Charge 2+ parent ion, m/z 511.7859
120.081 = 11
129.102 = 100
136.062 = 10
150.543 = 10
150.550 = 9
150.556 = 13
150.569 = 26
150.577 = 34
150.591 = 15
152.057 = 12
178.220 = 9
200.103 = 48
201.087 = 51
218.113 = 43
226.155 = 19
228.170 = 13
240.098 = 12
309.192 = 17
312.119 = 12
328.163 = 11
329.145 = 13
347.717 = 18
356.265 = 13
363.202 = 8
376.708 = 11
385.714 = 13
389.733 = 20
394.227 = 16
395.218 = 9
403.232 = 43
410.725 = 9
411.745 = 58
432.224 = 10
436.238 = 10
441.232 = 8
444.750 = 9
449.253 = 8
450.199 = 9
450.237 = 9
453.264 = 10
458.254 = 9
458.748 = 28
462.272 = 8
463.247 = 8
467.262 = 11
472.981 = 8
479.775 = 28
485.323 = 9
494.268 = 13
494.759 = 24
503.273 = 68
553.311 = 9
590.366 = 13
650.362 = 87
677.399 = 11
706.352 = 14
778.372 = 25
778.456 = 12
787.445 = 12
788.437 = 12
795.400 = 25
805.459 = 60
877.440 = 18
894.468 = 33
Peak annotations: 218.113: y2 +QA | 795.400: y7 | 894.468: y8 +V | 228.170: b2 +KV | 356.265: b3 +K | 590.366: b5 +FS | 677.399: b6 +S | 805.459: b7 +Q | 403.232: b7++ | 467.262: b8++ +Q | 200.103: y2-H2O | 201.087: y2-NH3 | 328.163: y3-H2O | 329.145: y3-NH3 | 778.372: y7-NH3 | 877.440: y8-NH3 | 485.323: b4-H2O | 787.445: b7-H2O | 788.437: b7-NH3 | 394.227: b7-H2O++ | 458.254: b8-H2O++ | 458.748: b8-NH3++ | 503.273: prec-NH3++ | 363.202: internal KFS | 450.199: internal FSSQ | 450.237: internal KFSS | 462.272: internal VKFS | 120.081: imm F
Best match: KVKFSSQQA (99%)
Chemical formula: C45H75N13O14; Theoretical neutral mass: 1021.5556 Da; Backbone bonds with an ion: 7 of 8; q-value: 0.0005; Source protein: PC4 and SFRS1-interacting protein (PSIP1, O75475); Protein positions: 89-97; Protein's organism: Homo sapiens; Precursor neutral mass: 1021.557 Da; Residues the ladder does not order: F4-S5

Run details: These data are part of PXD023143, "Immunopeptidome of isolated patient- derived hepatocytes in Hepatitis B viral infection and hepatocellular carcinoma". Sample source (organism): Homo sapiens. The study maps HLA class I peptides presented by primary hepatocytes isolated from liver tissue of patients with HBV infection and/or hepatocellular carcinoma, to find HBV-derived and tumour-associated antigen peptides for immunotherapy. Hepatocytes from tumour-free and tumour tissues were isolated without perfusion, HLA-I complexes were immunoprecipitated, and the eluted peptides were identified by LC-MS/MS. Experimental condition: extract: HLA-I bound peptides (immunoprecipitation). Was there a digestion step? No, the peptides were measured without protease treatment. Precursors were fragmented using HCD; instrument: Orbitrap Fusion Lumos.